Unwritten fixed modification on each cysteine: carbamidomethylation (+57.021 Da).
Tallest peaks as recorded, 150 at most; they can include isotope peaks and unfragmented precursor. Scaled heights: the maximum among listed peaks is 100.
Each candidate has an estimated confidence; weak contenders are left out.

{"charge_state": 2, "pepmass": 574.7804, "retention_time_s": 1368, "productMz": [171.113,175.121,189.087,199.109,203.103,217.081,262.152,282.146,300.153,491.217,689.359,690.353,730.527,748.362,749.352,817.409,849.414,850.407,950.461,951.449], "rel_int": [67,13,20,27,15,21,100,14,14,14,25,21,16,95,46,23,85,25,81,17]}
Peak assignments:
- 175.121: y1 +R
- 262.152: y2 +S
- 491.217: y4 +ND
- 748.362: y7 +GSI
- 849.414: y8 +T
- 950.461: y9 +T
- 199.109: b2 +TP
- 300.153: b3 +T
- 282.146: b3-H2O
- 171.113: a2
- 203.103: int TT
Call: TPTTGSINDSR
Estimated confidence: secure
PTMs: none; Formula: C45H77N15O20; Calculated mass: 1147.5469 Da; Precursor mass error: -0.6 ppm; Bonds covered: 6 of 10; Protein: Uncharacterized protein (THAPSDRAFT_24491, B8CAC6); Position in protein: 151-161; Neutral mass: 1147.546 Da

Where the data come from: Recorded for this sample: organism: Thalassiosira pseudonana; strain: CCMP1335; material: whole cells; treatment: cobalt added (no zinc); time: log phase; medium: EDTA-buffered trace metal seawater medium. Digestion of the proteins employed trypsin. What were the spectra measured on? Q Exactive.